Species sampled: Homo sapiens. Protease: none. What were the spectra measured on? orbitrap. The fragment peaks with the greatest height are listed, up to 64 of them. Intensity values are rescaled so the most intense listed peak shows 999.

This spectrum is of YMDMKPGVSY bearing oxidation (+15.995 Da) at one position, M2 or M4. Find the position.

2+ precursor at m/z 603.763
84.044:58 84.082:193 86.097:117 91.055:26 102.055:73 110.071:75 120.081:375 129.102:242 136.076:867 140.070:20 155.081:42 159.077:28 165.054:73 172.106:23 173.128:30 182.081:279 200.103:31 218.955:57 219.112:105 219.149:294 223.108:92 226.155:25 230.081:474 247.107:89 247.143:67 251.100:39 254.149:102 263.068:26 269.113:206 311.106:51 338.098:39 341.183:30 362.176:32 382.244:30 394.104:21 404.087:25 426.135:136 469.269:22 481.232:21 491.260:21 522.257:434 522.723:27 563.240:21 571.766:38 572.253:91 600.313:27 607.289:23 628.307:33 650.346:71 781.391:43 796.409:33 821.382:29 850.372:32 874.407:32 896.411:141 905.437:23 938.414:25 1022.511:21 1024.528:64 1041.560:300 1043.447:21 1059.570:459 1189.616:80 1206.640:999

The modification is assigned to M2: YM(ox)DMKPGVSY. A modification at M2 accounts for b2 at 311.106, b3 at 426.135 and y8 at 896.411, whereas one at M4 does not.

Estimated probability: 99%
What each peak is:
* 136.076 = Imm-Y
* 522.257 = y5
* 182.081 = y1
* 269.113 = y2
* 84.082 = Imm-K-17
* 896.411 = y8
* 426.135 = b3
* 254.149 = internal PGV
* 247.107 = b2-64
* 650.346 = y6
* 311.106 = b2
* 781.391 = y7
* 251.100 = y2-18
* 571.766 = parent-64(2+)
* 874.407 = b8-64
* 382.244 = internal KPGV
* 341.183 = internal PGVS
* 938.414 = b8
* 1043.447 = y9